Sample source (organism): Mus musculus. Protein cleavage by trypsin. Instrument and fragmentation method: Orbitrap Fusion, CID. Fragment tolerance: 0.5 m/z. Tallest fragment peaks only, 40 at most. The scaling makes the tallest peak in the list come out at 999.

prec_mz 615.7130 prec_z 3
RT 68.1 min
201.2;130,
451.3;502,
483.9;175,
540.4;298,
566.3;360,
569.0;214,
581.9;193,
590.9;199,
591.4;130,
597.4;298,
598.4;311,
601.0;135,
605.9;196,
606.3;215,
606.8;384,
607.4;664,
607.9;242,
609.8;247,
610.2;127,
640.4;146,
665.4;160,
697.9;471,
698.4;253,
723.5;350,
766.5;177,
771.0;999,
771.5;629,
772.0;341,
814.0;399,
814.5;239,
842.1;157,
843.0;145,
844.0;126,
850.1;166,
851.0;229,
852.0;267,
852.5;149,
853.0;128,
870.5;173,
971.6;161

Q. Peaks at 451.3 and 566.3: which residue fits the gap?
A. That is a gap of 115.0, so it matches aspartate (D) (residue mass 115.0).

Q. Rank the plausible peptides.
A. [+304.2054]-GK[+304.2054]ATLTVDK[+304.2054] (almost certain, 99%)

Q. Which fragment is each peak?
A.
451.3 → y(1)
697.9 → b(8)(2+)
566.3 → y(2)
540.4 → b(5)(2+)
609.8 → prec-H2O(3+)
590.9 → b(6)(2+)
581.9 → b(6)-H2O(2+)
766.5 → y(4) or a(2)
483.9 → b(4)(2+)
665.4 → y(3)
640.4 → b(7)(2+)

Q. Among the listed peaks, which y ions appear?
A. y1, y2 and y3.

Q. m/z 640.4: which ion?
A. The identity of the m/z 640.4 peak is b(7)(2+): the first 7 residues (GKATLTV), charge 2+.